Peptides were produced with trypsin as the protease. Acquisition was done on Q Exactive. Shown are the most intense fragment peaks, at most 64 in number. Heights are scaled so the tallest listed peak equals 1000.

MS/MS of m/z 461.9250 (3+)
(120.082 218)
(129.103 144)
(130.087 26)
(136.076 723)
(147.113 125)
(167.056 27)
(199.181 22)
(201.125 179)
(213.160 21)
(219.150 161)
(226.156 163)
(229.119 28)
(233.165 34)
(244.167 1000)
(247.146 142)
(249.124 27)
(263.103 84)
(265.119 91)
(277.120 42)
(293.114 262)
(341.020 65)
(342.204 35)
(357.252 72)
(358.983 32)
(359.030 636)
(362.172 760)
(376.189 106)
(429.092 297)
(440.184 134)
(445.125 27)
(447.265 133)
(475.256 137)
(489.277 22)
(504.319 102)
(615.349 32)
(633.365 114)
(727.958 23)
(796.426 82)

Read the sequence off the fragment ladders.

Since the precursor at m/z 461.9250 has charge 3+, its neutral mass is 1382.753 Da.

Reading from the C-terminal end, the y series starts at water plus a proton (19.018):
y1 147.113: +128.095 = K
y2 244.167: +97.054 = P
y3 357.252: +113.085 = L/I
y4 504.319: +147.067 = F
y5 633.365: +129.046 = E
y6 796.426: +163.061 = Y
Remaining mass between the last y ion and MH+: 587.33 = a gap, not read here

b fragments, read from the N-terminus, starting with one proton (1.007):
b2 247.146: +246.139 = tentatively F + V, order unknown
b3 362.172: +115.026 = D
b4 475.256: +113.084 = L/I

Given the precursor mass, the b ion at 475.256 and the y ion at 796.426 break bonds that are 113.09 apart: L/I

Reading, N- to C-terminus: [246.139]DLLYEFLPK (unresolved stretches are given as masses). Mass does not tell L from I, so L stands for either.

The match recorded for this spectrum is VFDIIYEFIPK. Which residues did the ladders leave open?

246.139 = VF (calculated 246.137)
Its calculated mass is 1382.749 Da, and the precursor gives 1382.753.

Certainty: 0.99
Marked peaks: 120.082 (F immonium), 129.103 (y1-H2O), 130.087 (y1-NH3), 136.076 (Y immonium), 147.113 (y1), 201.125 (internal DI-CO), 219.150 (a2), 226.156 (y2-H2O), 229.119 (internal DI), 244.167 (y2), 247.146 (b2), 249.124 (internal EF-CO), 263.103 (internal FD), 265.119 (internal YE-CO), 277.120 (internal EF), 293.114 (internal YE), 342.204 (internal DII), 357.252 (y3), 362.172 (b3), 376.189 (internal FDI), 440.184 (internal YEF), 447.265 (a4), 475.256 (b4), 504.319 (y4), 615.349 (y5-H2O), 633.365 (y5), 796.426 (y6)